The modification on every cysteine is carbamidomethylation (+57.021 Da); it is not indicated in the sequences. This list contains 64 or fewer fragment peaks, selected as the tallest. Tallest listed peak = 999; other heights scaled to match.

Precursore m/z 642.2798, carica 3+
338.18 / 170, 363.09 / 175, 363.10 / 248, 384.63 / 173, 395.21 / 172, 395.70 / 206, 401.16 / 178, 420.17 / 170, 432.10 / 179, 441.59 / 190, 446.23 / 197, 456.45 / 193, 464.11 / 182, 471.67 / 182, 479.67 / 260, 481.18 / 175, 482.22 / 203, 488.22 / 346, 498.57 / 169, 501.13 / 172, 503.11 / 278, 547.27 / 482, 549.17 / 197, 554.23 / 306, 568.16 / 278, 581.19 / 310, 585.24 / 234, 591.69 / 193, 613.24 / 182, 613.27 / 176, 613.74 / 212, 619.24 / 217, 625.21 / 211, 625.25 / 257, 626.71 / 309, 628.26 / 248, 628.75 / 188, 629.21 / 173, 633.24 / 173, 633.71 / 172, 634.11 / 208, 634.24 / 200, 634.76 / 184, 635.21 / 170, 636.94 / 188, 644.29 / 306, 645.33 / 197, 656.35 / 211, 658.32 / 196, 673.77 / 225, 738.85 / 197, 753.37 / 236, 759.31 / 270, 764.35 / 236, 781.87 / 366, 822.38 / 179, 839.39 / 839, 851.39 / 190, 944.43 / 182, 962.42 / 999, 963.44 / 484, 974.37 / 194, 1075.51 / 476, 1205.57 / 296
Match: SCDSSLAELGDDKLGDDK
P(correct): 0.90
Modifications: only the fixed ones; Elemental formula: C76H125N21O35S; Mass error: -10.0 ppm; Share of listed intensity explained: 26%; Backbone bonds with an ion: 8 of 17; Neutral mass: 1923.818 Da
Interpreted peaks:
338.18 / 170 y6²⁺, 363.09 / 175 n/a, 363.10 / 248 b3, 384.63 / 173 n/a, 395.21 / 172 n/a, 395.70 / 206 y7²⁺, 401.16 / 178 n/a, 420.17 / 170 n/a, 432.10 / 179 n/a, 441.59 / 190 n/a, 446.23 / 197 n/a, 456.45 / 193 n/a, 464.11 / 182 n/a, 471.67 / 182 n/a, 479.67 / 260 n/a, 481.18 / 175 n/a, 482.22 / 203 n/a, 488.22 / 346 n/a, 498.57 / 169 n/a, 501.13 / 172 n/a, 503.11 / 278 n/a, 547.27 / 482 y5, 549.17 / 197 n/a, 554.23 / 306 n/a, 568.16 / 278 n/a, 581.19 / 310 n/a, 585.24 / 234 n/a, 591.69 / 193 n/a, 613.24 / 182 n/a, 613.27 / 176 y17³⁺, 613.74 / 212 n/a, 619.24 / 217 n/a, 625.21 / 211 n/a, 625.25 / 257 n/a, 626.71 / 309 n/a, 628.26 / 248 n/a, 628.75 / 188 n/a, 629.21 / 173 n/a, 633.24 / 173 n/a, 633.71 / 172 n/a, 634.11 / 208 n/a, 634.24 / 200 n/a, 634.76 / 184 n/a, 635.21 / 170 n/a, 636.94 / 188 n/a, 644.29 / 306 n/a, 645.33 / 197 n/a, 656.35 / 211 n/a, 658.32 / 196 n/a, 673.77 / 225 n/a, 738.85 / 197 n/a, 753.37 / 236 n/a, 759.31 / 270 n/a, 764.35 / 236 n/a, 781.87 / 366 y15²⁺, 822.38 / 179 n/a, 839.39 / 839 y16²⁺, 851.39 / 190 n/a, 944.43 / 182 y9-H2O, 962.42 / 999 y9, 963.44 / 484 n/a, 974.37 / 194 n/a, 1075.51 / 476 y10, 1205.57 / 296 n/a

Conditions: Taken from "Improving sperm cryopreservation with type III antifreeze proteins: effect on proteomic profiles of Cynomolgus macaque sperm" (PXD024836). Experimental condition: organism: Macaca fascicularis; material: sperm. Digested with trypsin. Acquired on timsTOF Pro.